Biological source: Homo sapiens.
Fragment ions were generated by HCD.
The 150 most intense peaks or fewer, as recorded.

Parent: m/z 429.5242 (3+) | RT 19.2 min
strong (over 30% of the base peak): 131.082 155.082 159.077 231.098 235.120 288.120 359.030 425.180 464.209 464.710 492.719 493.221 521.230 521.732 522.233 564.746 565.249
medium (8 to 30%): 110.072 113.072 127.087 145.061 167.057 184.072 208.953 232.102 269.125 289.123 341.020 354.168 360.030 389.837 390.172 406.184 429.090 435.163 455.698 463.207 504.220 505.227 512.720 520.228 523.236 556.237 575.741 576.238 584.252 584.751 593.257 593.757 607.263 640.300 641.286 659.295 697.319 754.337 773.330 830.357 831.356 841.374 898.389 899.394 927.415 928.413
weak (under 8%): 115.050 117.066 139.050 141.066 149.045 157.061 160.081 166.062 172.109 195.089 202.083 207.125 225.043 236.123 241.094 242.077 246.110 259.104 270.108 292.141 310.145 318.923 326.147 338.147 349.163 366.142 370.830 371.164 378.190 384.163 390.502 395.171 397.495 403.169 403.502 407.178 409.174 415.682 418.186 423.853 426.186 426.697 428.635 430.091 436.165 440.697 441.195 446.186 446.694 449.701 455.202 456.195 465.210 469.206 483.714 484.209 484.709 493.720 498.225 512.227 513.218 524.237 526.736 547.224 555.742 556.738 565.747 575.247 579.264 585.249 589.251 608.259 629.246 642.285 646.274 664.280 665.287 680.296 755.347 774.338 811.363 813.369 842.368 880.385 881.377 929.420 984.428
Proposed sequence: TGSGGPGNHPHGPD - 99%
Modifications: none | Molecular formula: C52H75N19O20 | Explained intensity: 70% | Cleavages seen: 12 of 13 | Precursor neutral mass: 1285.551 Da | Residues the ladder does not order: P13-D14
Annotated peaks:
y2 231.098
y3 288.120
y4 425.180
y5 522.233
y6 659.295
y7 773.330
y8 830.357
y8++ 415.682
y9 927.415
y9++ 464.209
y10 984.428
y10++ 492.719
y11++ 521.230
y12++ 564.746
y13++ 593.257
b2 159.077
b3 246.110
y3-H2O 270.108
y5-H2O 504.220
y6-H2O 641.286
y9-H2O++ 455.202
y9-NH3++ 455.698
y10-H2O++ 483.714
y10-NH3++ 484.209
y11-H2O++ 512.227
y11-NH3++ 512.720
y12-H2O++ 555.742
y12-NH3++ 556.237
y13-H2O++ 584.252
b2-H2O 141.066
b12-NH3++ 520.228
a2 131.082
internal GG 115.050
internal GS-CO 117.066
internal GP-CO 127.087
internal GS 145.061
internal GP 155.082
internal GSG-H2O 184.072
internal HG 195.089
internal GSG 202.083
internal HP-CO 207.125
internal HP 235.120
internal GSGG 259.104
internal PGN 269.125
internal PHG 292.141
internal GPGN 326.147
internal NHP 349.163
internal PGNH 406.184
internal PGNHPH 640.300
imm(H) 110.072
b2 M+1 160.081
y2 M+1 232.102
internal HP M+1 236.123
y3 M+1 289.123
y4 M+1 426.186
y9++ M+1 464.710
y9++ M+2 465.210
y10-NH3++ M+1 484.709
y10++ M+1 493.221
y10++ M+2 493.720
y5-H2O M+1 505.227
y11-NH3++ M+1 513.218
y11++ M+1 521.732
y5 M+1 523.236
y5 M+2 524.237
y12-NH3++ M+1 556.738
y12++ M+1 565.249
y12++ M+2 565.747
y13-H2O++ M+1 584.751
y13-H2O++ M+2 585.249
y13++ M+1 593.757
y6-H2O M+1 642.285
y7 M+1 774.338
y8 M+1 831.356
y9 M+1 928.413
y9 M+2 929.420